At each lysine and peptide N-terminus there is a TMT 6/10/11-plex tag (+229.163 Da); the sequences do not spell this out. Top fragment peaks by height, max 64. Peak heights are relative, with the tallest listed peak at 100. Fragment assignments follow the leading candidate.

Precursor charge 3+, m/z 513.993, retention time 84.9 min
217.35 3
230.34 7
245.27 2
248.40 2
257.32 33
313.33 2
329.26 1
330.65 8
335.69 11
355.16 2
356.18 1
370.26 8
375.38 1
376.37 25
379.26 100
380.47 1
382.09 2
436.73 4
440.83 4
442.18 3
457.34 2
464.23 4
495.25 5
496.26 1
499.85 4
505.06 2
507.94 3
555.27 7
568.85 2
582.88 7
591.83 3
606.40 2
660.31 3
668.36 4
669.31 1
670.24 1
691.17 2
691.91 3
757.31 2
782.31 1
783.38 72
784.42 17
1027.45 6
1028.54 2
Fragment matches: y1 +K = 376.37, y2++ +H = 257.32, y3 +F = 660.31, y3++ = 330.65, y4 +P = 757.31, y4++ = 379.26, y5++ +D = 436.73, y8++ +ILI = 606.40, b2 +VI = 442.18, b3 +L = 555.27, b4 +I = 668.36, b5 +D = 783.38, b6++ +P = 440.83, b7 +F = 1027.45, b8++ +H = 582.88, y2-H2O = 495.25, y2-H2O M+1 = 496.26, b4 M+1 = 669.31, b5 M+1 = 784.42, b7 M+1 = 1028.54
Match: VILIDPFHK
Match confidence: high
Modified residues: only the fixed ones
Elemental formula: C69[13C]8H124N14[15N]2O16
Precursor neutral mass: 1538.957 Da
Specificity: one end was not made by the enzyme

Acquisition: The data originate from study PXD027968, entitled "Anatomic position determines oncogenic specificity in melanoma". The sample is from Homo sapiens. Sample details: strain: WM3918; material: melanoma cells; genotype: CRKL overexpression; extract: anti-V5 immunoprecipitation; multiplexed groups: V5-tagged CRKL bait (6 replicates) and untagged CRKL control (5 replicates). The proteins underwent trypsin digestion. Measured on Orbitrap Fusion Lumos (CID). MS2 resolution: low (0.5 m/z tolerance).